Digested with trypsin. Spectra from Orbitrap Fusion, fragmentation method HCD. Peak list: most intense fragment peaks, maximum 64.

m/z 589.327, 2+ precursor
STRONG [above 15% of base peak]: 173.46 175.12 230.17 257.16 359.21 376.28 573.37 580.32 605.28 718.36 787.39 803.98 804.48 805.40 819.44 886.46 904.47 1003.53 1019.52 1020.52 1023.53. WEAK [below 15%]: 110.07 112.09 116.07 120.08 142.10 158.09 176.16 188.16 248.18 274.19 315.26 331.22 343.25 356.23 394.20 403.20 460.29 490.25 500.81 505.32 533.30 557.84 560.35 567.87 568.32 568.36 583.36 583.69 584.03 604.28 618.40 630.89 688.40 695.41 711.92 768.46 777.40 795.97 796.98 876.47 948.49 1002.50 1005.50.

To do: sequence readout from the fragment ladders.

A precursor at m/z 589.327 with charge 2+ means a neutral mass of 1176.639 Da.

Take water plus a proton (19.018) as the start and read the y series from the C-terminus:
y1 175.12: +156.10 = R
y2 274.19: +99.07 = V
y4 460.29: +186.10 = possibly S + V
y5 573.37: +113.08 = L/I
y6 688.40: +115.03 = D
y7 819.44: +131.04 = M
Difference between MH+ and the last y ion: 358.21 = E with the terminal +229.16

b ions in order from the N-terminus, measured from a proton (1.007):
b1 359.21: +358.20 = E with the terminal +229.16
b2 490.25: +131.04 = M
b3 605.28: +115.03 = D
b4 718.36: +113.08 = L/I
b5 805.40: +87.04 = S
b6 904.47: +99.07 = V
b7 1003.53: +99.06 = V
Delta mass, final b ion to full peptide (MH+ minus water): 156.11 = R

The matched peptide reads [TMT6plex]-EMDLSVVR and has a calculated mass of 1176.638 Da. Caveat: nothing in these steps tells L from I.

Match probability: 99%
Fragment matches:
112.09	imm. R-NH3
158.09	y(1)-NH3
175.12	y(1)
230.17	tag ion
257.16	y(2)-NH3
274.19	y(2)
331.22	a(1)
356.23	y(3)-NH3
359.21	b(1)
460.29	y(4)
490.25	b(2)
573.37	y(5)
580.32	p-H2O 2+
605.28	b(3)
688.40	y(6)
718.36	b(4)
777.40	a(5)
787.39	b(5)-H2O
805.40	b(5)
819.44	y(7)
876.47	a(6)
886.46	b(6)-H2O
904.47	b(6)
1003.53	b(7)